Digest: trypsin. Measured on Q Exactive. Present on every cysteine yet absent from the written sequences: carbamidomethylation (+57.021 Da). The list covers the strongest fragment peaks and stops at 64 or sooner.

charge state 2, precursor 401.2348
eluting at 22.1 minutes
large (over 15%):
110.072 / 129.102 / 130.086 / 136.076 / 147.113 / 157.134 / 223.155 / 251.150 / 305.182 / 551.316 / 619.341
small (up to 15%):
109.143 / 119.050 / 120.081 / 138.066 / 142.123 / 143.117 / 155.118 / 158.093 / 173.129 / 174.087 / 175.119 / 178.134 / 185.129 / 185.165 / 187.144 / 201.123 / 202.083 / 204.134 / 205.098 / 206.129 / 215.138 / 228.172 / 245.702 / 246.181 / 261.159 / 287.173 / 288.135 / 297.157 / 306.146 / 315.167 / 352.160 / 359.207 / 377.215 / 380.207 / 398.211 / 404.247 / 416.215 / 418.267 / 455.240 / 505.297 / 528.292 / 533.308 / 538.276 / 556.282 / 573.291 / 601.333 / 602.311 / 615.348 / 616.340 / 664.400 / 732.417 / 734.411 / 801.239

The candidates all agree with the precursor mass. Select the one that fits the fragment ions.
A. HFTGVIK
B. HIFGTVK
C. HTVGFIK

The answer is B.

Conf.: 0.99
Fragment assignments: 147.113 y1; 246.181 y2; 404.247 y4; 551.316 y5; 664.400 y6; 251.150 b2; 398.211 b3; 455.240 b4; 556.282 b5; 129.102 y1-H2O; 130.086 y1-NH3; 228.172 y2-H2O; 533.308 y5-H2O; 380.207 b3-H2O; 538.276 b5-H2O; 223.155 a2; 528.292 a5; 173.129 internal TV-CO; 201.123 internal TV; 205.098 internal FG; 261.159 internal IF; 288.135 internal FGT-H2O; 306.146 internal FGT; 110.072 H immonium; 120.081 F immonium